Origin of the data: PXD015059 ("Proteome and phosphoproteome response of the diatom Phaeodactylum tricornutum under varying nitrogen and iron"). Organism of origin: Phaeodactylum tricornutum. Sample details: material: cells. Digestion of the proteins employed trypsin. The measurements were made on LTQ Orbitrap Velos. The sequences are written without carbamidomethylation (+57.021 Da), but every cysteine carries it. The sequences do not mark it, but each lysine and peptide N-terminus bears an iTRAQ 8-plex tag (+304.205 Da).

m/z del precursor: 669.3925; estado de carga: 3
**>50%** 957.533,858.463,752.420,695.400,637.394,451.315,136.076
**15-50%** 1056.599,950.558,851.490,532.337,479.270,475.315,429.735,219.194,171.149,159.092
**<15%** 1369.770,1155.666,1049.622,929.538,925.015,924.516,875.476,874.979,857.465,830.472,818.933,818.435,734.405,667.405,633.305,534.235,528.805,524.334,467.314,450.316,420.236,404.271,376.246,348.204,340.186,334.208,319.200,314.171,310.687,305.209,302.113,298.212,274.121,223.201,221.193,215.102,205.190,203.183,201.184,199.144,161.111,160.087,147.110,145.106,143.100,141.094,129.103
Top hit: AVGYYVVVVDWK
Assignment confidence: 0.99
Chemical formula: C83[13C]14H148N20[15N]2O23
Mass error: +2.9 ppm
Bonds covered: 11 of 11
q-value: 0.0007
Taxon: Phaeodactylum tricornutum
Observed mass: 2005.156 Da
Peaks accounted for: 451.315: y1, 637.394: y2, 319.200: y2++, 752.420: y3, 851.490: y4, 950.558: y5, 1049.622: y6, 376.246: b1, 475.315: b2, 532.337: b3, 695.400: b4, 858.463: b5, 957.533: b6, 1056.599: b7, 1155.666: b8, 1369.770: b10, 310.687: y2-NH3++, 734.405: y3-H2O, 667.405: a4, 830.472: a5, 929.538: a6, 171.149: int. VV-CO, 199.144: int. VV, 215.102: int. VD, 298.212: int. VVV, 302.113: int. DW, 314.171: int. VVD, 136.076: Imm-Y, 159.092: Imm-W, 305.209: cleaved tag